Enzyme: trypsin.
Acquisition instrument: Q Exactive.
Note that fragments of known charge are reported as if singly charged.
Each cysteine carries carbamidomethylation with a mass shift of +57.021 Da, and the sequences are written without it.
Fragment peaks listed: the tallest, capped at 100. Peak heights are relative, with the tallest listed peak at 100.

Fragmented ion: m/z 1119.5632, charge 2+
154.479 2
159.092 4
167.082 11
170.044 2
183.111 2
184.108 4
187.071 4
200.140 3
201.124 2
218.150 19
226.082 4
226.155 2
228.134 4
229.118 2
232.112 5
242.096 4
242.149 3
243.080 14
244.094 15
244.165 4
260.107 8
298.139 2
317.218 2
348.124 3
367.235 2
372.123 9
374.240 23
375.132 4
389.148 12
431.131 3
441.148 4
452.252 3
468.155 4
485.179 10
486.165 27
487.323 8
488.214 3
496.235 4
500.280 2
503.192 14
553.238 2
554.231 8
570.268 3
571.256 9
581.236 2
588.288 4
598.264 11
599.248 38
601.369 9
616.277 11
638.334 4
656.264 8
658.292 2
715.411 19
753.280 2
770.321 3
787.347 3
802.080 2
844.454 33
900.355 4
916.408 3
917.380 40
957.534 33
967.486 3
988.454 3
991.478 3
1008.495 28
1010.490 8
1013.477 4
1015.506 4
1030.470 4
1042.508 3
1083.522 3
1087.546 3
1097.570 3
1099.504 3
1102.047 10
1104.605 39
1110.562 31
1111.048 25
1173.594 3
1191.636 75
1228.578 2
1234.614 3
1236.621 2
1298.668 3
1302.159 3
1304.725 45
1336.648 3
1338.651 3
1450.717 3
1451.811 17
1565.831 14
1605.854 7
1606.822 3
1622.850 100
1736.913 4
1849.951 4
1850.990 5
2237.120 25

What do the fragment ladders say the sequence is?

With a charge of 2+, the precursor at m/z 1119.5632 amounts to 2237.112 Da as a neutral molecule.

Starting from water plus a proton (19.018), the y series reads from the C-terminus:
y2 218.150: +199.132 = a mass that would fit A + K
y3 317.218: +99.068 = V
y4 374.240: +57.022 = G
y5 487.323: +113.083 = L/I
y6 601.369: +114.046 = N
y7 715.411: +114.042 = N
y8 844.454: +129.043 = E
y9 957.534: +113.080 = L/I
y10 1104.605: +147.071 = F
y11 1191.636: +87.031 = S
y12 1304.725: +113.089 = L/I
y14 1565.831: +261.106 = a mass that would fit F + N
y15 1622.850: +57.019 = G
Taking the last y ion from MH+ leaves 615.27 = a gap that this step does not resolve

b ions in order from the N-terminus, measured from a proton (1.007):
b2 260.107: +259.100 = a mass that would fit C(+57.02) + V, or M + Q
b3 389.148: +129.041 = E
b4 503.192: +114.044 = N
b5 616.277: +113.085 = L/I
b7 787.347: +171.070 = a mass that would fit G + N

Across the two ladders, b 787.347 to the complement of y 1565.831: 114.05 = N
Across the two ladders, b 787.347 to the complement of y 1304.725: 147.05 = F

The steps fix [259.100]ENLGNFLSFLENNLGV[199.132], where a mass stands for residues that they leave open. I and L are not distinguished.

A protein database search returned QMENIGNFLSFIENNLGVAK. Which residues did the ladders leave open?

QM weighs 259.099, for the gap of 259.100.
AK weighs 199.132, for the gap of 199.132.
Whole peptide: calculated 2237.115 Da, measured 2237.112.

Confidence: 99%
Annotation: 200.140: y2-H2O; 201.124: y2-NH3; 218.150: y2; 226.082: int. EN-H2O; 228.134: int. NI; 232.112: a2; 242.096: b2-H2O; 243.080: b2-NH3; 244.094: int. EN; 260.107: b2; 317.218: y3; 372.123: b3-NH3; 374.240: y4; 375.132: int. MEN; 389.148: b3; 485.179: b4-H2O; 486.165: b4-NH3; 487.323: y5; 488.214: int. MENI; 503.192: b4; 598.264: b5-H2O; 599.248: b5-NH3; 601.369: y6; 616.277: b5; 656.264: b6-NH3; 715.411: y7; 770.321: b7-NH3; 787.347: b7; 844.454: y8; 916.408: b8-H2O; 917.380: b8-NH3; 957.534: y9; 1030.470: b9-NH3; 1104.605: y10; 1110.562: precursor-H2O²⁺; 1111.048: precursor-NH3²⁺; 1191.636: y11; 1304.725: y12; 1565.831: y14; 1622.850: y15